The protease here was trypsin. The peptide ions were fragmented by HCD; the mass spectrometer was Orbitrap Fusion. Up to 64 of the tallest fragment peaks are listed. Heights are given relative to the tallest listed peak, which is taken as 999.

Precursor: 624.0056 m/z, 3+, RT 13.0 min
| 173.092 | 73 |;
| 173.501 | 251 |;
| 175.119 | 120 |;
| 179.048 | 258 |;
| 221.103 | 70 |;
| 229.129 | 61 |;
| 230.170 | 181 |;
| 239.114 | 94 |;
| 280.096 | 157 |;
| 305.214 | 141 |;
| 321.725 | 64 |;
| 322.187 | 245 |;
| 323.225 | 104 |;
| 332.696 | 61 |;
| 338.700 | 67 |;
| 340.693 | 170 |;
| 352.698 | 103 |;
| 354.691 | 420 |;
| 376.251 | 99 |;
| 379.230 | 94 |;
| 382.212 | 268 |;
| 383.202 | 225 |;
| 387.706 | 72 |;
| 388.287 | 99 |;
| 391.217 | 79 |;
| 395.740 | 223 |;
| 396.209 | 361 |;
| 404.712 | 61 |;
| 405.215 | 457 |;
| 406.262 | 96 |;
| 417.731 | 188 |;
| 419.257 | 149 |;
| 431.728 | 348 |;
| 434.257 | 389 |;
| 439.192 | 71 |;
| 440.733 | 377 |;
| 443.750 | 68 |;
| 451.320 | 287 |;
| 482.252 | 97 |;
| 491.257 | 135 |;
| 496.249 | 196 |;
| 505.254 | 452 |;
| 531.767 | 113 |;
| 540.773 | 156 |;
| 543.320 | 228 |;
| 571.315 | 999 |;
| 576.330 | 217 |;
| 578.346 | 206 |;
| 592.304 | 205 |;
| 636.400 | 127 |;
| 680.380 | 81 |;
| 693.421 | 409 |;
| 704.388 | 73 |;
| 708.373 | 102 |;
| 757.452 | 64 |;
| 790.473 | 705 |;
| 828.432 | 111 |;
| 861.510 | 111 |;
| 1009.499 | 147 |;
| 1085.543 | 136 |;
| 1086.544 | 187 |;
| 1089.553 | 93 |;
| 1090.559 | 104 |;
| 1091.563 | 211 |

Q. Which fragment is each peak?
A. 451.32 [y1] | 636.40 [y3] | 693.42 [y4] | 790.47 [y5] | 395.74 [y5(2+)] | 861.51 [y6] | 434.26 [b1] | 571.32 [b2] | 708.37 [b3] | 354.69 [b3(2+)] | 405.22 [b4(2+)] | 440.73 [b5(2+)] | 1009.50 [b6] | 505.25 [b6(2+)] | 540.77 [b7(2+)] | 338.70 [y4-17(2+)] | 396.21 [b4-18(2+)] | 431.73 [b5-18(2+)] | 496.25 [b6-18(2+)] | 531.77 [b7-18(2+)] | 406.26 [a1] | 543.32 [a2] | 680.38 [a3] | 173.09 [TA internal] | 221.10 [HT-18 internal] | 239.11 [HT internal] | 439.19 [HTAE internal] | 305.21 [tag ion]

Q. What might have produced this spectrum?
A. [TMTpro]-EHHTAEAPGGQK[TMTpro] (secure)

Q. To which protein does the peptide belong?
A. Calmodulin-regulated spectrin-associated protein 2 (Camsap2, D4AEC2), residues 204 to 215.

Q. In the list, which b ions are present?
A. b1, b2, b3, b4, b5, b6 and b7.

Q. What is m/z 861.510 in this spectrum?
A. The ion at m/z 861.510 is y6, corresponding to the last 6 residues (APGGQK), charge 1+.

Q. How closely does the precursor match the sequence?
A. The error is -2.2 ppm, given a calculated m/z of 624.0069.